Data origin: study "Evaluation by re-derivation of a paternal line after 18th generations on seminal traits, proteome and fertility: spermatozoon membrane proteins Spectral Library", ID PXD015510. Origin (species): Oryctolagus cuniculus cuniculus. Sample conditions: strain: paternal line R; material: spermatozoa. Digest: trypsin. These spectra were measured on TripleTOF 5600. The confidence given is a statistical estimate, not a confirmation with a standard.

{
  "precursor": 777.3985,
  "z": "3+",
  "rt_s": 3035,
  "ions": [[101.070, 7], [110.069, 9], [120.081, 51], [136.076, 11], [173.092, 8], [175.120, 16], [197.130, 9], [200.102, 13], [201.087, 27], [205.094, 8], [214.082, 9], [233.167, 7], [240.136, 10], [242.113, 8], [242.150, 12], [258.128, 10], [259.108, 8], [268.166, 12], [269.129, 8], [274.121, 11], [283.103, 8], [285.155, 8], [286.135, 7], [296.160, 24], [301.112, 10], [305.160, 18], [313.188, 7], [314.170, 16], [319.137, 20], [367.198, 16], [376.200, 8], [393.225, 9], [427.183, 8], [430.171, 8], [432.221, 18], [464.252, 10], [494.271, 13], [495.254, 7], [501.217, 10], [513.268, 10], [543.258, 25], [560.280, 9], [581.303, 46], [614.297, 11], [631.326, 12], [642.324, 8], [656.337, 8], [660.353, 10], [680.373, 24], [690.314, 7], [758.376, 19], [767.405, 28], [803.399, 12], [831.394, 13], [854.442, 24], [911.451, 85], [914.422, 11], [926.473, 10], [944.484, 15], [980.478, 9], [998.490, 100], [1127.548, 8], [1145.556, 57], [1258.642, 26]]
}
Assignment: EAIAQFGNLQLFSGSSVSTAFR (99%)
PTMs: none
Chemical formula: C104H160N28O33
Calculated monoisotopic mass: 2329.1703 Da
Precursor mass error: +1.5 ppm
Intensity explained: 73%
Cleavages seen: 16 of 21
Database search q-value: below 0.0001
Source protein: Testis expressed 101 (TEX101, G1SZR0)
Residues: 117-138
Taxon: Oryctolagus cuniculus
Stretches of unproven order: E1-A2, A4-Q5, F6-N8, A20-F21
Ions assigned:
101.07 Q immonium
120.08 F immonium
173.09 a(2)
175.12 y(1)
200.10 internal AQ
201.09 b(2)
242.15 internal LQ
285.16 internal GNL
296.16 b(3)-18
305.16 y(2)-17
313.19 internal IAQ
314.17 b(3)
319.14 internal FGN
367.20 b(4)-18
376.20 y(3)-17
393.23 y(3)
432.22 internal FGNL
494.27 y(4)
495.25 b(5)-18
513.27 b(5)
581.30 y(5)
642.32 b(6)-18
680.37 y(6)
767.41 y(7)
803.40 a(8)
831.39 b(8)
854.44 y(8)
911.45 y(9)
926.47 b(9)-18
944.48 b(9)
980.48 y(10)-18
998.49 y(10)
1127.55 y(11)-18
1145.56 y(11)
1258.64 y(12)